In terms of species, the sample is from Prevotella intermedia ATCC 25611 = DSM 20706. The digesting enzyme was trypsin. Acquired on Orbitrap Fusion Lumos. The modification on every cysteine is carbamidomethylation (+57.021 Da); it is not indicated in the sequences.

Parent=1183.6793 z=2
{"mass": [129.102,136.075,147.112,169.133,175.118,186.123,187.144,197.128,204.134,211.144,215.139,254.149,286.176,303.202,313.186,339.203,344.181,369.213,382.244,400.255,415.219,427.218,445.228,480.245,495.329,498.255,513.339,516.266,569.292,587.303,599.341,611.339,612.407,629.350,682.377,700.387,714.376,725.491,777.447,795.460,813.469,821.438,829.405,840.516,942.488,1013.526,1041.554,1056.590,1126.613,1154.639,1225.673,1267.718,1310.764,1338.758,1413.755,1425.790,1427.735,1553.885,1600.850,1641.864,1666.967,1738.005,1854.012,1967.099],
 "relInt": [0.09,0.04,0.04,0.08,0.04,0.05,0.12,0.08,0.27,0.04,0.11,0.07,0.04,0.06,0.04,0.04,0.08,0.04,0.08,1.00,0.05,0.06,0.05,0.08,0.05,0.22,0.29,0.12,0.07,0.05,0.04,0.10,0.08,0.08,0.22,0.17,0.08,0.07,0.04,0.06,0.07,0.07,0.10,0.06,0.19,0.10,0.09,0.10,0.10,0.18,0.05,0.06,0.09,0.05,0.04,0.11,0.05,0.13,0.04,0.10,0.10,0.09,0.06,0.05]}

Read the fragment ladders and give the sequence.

The precursor m/z of 1183.6793 at charge 2+ translates to a neutral mass of 2365.344 Da.

y series (read from the C-terminus; start 19.018, water plus a proton):
y1 147.112: +128.094 = K
y2 204.134: +57.022 = G
y3 303.202: +99.068 = V
y4 400.255: +97.053 = P
y5 513.339: +113.084 = L/I
y6 612.407: +99.068 = V
y7 725.491: +113.084 = L/I
y8 840.516: +115.025 = D
y ion 1310.764: +470.248 = a stretch that the mass alone does not identify
y ion 1425.790: +115.026 = D
y ion 1553.885: +128.095 = K
y ion 1666.967: +113.082 = L/I
y ion 1738.005: +71.038 = A
Going from the last y ion to the whole peptide (MH+): 628.35 = a stretch that the mass alone does not identify

For the b series, read from the N-terminus and start from a proton (1.007):
b2 215.139: +214.132 = maybe L/I + T; order not shown
b3 344.181: +129.042 = E
b4 445.228: +101.047 = T
b5 516.266: +71.038 = A
b6 629.350: +113.084 = L/I
b7 700.387: +71.037 = A
b8 813.469: +113.082 = L/I
b10 1056.590: +243.121 = maybe D + K, or R + S; order not shown
b ion 1413.755: +357.165 = a stretch that the mass alone does not identify
b ion 1641.864: +228.109 = maybe D + L/I, or E + V, or M + P; order not shown
b ion 1854.012: +212.148 = maybe L/I + V; order not shown
b ion 1967.099: +113.087 = L/I

Joining the ladders at b 1413.755 and y 840.516: 113.09 = L/I

These singly charged ions give only part of the sequence: <214.132>ETALALKD<357.165>LDLVLPVGK. Mass does not tell L from I, so L stands for either.

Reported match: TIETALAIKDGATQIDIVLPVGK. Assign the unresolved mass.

214.132 Da is TI, whose residues add up to 214.132.
357.165 Da is GATQ, whose residues add up to 357.165.
Its calculated mass is 2365.347 Da, and the precursor gives 2365.344.

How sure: 99%
Labelled peaks: 129.102 is y1-H2O+, 147.112 is y1+, 186.123 is y2-H2O+, 187.144 is a2+, 197.128 is b2-H2O+, 204.134 is y2+, 211.144 is LP internal, 215.139 is b2+, 254.149 is PVG internal, 286.176 is y3-NH3+, 303.202 is y3+, 344.181 is b3+, 382.244 is y4-H2O+, 400.255 is y4+, 415.219 is IETA internal, 427.218 is b4-H2O+, 445.228 is b4+, 498.255 is b5-H2O+, 513.339 is y5+, 516.266 is b5+, 611.339 is b6-H2O+, 612.407 is y6+, 629.350 is b6+, 682.377 is b7-H2O+, 700.387 is b7+, 725.491 is y7+, 777.447 is y15++, 795.460 is b8-H2O+, 813.469 is b8+, 821.438 is b16++, 840.516 is y8+, 1056.590 is b10+, 1310.764 is y13+, 1413.755 is b14+, 1425.790 is y14+, 1553.885 is y15+, 1641.864 is b16+, 1666.967 is y16+, 1738.005 is y17+, 1854.012 is b18+, 1967.099 is b19+